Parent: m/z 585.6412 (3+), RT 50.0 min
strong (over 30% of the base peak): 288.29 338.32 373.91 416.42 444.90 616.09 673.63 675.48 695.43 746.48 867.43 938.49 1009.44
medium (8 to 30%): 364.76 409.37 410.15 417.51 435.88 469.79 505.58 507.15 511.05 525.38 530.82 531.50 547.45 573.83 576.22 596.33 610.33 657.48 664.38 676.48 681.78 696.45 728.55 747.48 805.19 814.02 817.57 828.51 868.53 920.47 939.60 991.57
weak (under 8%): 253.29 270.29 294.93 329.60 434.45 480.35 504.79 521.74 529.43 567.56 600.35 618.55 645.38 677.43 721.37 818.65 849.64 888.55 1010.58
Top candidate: [-17.0265]-QLGKDAVGDAAASGDLRK
How sure: 0.99
Calculated monoisotopic mass: 1753.8959 Da; Precursor error: +3.4 ppm; Share of listed intensity explained: 79%; Bonds covered: 12 of 17; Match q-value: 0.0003; Taxon: Rhizobium leguminosarum; Order not shown by the fragments: Q1-L2, G3-K4, G8-D9, G14-D15, L16-R17
Ions assigned: 294.93 y(5)^2, 338.32 y(6)^2, 373.91 y(7)^2, 409.37 y(8)^2, 416.42 y(3), 417.51 y(3)+i, 434.45 b(9)^2, 435.88 y(9)-18^2, 444.90 y(9)^2, 469.79 b(10)^2, 505.58 b(11)^2, 511.05 y(16)^3, 525.38 b(5), 530.82 y(11)^2, 596.33 b(6), 616.09 y(13)^2, 657.48 y(6)-18, 664.38 y(14)-18^2, 673.63 y(14)^2, 675.48 y(6), 676.48 y(6)+i, 695.43 b(7), 696.45 b(7)+i, 728.55 y(15)-18^2 or y(7)-18, 746.48 y(7), 747.48 y(7)+i, 805.19 b(17)^2, 817.57 y(8), 818.65 y(8)+i, 867.43 b(9), 868.53 b(9)+i, 888.55 y(9), 920.47 b(10)-18, 938.49 b(10), 939.60 b(10)+i, 991.57 b(11)-18, 1009.44 b(11), 1010.58 b(11)+i

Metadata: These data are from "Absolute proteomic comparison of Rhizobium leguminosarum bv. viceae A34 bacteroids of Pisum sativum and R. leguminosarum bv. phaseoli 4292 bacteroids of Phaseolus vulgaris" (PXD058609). Sample conditions: material: root nodule bacteroids. Protease used: trypsin. The measurements used LTQ Orbitrap as the mass spectrometer and CID for fragmentation. Fragment masses are of low resolution, good to about 0.5 m/z.